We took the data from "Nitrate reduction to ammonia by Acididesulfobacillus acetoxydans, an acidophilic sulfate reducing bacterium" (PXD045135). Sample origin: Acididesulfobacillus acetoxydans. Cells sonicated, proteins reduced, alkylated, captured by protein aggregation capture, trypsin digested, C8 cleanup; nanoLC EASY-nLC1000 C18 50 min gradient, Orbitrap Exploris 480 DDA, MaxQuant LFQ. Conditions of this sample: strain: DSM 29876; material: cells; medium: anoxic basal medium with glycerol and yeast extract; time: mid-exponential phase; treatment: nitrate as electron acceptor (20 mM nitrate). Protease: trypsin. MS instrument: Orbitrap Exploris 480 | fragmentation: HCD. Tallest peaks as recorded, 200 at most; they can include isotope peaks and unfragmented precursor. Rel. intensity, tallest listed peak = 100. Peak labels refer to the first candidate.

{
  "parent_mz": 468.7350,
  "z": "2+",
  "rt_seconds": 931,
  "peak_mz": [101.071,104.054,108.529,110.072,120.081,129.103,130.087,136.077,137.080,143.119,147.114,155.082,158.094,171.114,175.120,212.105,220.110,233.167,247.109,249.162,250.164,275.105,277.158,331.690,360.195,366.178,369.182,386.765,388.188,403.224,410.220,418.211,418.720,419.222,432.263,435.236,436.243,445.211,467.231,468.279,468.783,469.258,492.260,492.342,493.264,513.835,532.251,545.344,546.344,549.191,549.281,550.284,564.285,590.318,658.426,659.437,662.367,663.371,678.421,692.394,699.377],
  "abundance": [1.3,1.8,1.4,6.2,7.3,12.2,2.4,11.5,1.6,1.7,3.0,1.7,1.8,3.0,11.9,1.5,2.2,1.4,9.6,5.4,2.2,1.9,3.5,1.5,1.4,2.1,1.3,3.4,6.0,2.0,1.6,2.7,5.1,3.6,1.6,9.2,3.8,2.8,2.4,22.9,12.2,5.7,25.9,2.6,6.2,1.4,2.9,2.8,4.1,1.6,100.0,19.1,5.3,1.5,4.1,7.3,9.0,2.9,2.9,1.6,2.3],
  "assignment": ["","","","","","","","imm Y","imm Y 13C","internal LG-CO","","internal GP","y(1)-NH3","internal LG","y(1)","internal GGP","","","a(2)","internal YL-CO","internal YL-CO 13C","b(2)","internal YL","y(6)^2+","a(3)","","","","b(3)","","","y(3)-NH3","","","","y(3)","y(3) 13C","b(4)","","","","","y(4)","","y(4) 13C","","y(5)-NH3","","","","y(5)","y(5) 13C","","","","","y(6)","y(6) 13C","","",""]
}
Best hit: [Glu->pyro-Glu]-EYLGGPYR
Reliability: 75%